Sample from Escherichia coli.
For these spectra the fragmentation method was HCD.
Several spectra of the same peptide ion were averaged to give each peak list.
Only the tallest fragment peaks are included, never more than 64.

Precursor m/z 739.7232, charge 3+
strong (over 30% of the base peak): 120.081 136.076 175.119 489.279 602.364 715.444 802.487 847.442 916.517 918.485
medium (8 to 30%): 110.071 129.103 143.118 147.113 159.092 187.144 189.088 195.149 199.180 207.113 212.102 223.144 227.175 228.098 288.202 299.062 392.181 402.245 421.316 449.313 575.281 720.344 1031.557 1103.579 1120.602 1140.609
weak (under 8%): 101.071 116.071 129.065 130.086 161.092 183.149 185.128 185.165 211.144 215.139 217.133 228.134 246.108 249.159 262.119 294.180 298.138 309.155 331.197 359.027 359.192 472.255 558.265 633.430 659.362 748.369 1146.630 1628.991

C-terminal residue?
Arginine, written R.

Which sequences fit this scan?
STGIYAYLDIGFNSLISNIR - high

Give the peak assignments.
* 120.081 = imm. F
* 136.076 = imm. Y
* 161.092 = a2
* 175.119 = y1
* 189.088 = b2
* 199.180 = LI-CO internal
* 227.175 = LI internal
* 228.098 = b3-H2O
* 228.134 = NI internal
* 246.108 = b3
* 262.119 = FN internal
* 288.202 = y2
* 331.197 = a4
* 359.192 = b4
* 392.181 = YLD internal
* 402.245 = y3
* 472.255 = y4-NH3
* 489.279 = y4
* 575.281 = b6-H2O
* 602.364 = y5
* 715.444 = y6
* 802.487 = y7
* 916.517 = y8
* 1103.579 = y10-NH3
* 1120.602 = y10

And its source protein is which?
Galactose/methyl galactoside import ATP-binding protein MglA (mglA, P0AAG8), residues 349 to 368.

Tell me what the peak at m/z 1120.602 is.
The peak at m/z 1120.602 is assigned to y10, which represents the last 10 residues (GFNSLISNIR), charge 1+.

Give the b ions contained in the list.
b2, b3 and b4.